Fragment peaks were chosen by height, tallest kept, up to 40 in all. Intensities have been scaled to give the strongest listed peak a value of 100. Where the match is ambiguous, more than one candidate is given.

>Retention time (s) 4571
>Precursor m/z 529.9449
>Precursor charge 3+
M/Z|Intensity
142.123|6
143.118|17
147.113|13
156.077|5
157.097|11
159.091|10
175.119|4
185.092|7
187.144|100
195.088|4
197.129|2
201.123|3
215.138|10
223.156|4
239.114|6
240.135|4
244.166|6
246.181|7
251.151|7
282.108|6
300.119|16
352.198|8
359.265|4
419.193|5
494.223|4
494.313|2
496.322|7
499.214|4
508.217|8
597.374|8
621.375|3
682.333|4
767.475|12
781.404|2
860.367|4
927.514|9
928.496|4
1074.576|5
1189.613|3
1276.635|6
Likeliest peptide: TLPSDFC[Carbamidomethyl]GLTHLVK
Conf.: 99%
Alternative assignments: none in contention
Mass error: +0.1 ppm
Bond coverage: 11 of 13
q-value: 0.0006
Specificity: one end was not made by the enzyme
Residues the ladder does not order: T1-L2, G8-L9
Identified fragments: 187.144 is a2 | 300.119 is int PSD | 147.113 is y1 | 767.475 is y7 | 157.097 is int PS-CO | 215.138 is b2 | 927.514 is y8 | 597.374 is y5 | 352.198 is int LTH | 496.322 is y4 | 251.151 is int HL | 246.181 is y2 | 185.092 is int PS | 239.114 is int TH | 282.108 is int PSD-H2O | 1276.635 is y11 | 1074.576 is y9 | 860.367 is b8-H2O | 223.156 is int HL-CO | 359.265 is y3 | 1189.613 is y10 | 197.129 is b2-H2O

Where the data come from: Organism of origin: Equus caballus. Proteins were digested with trypsin. Fragmentation | HCD.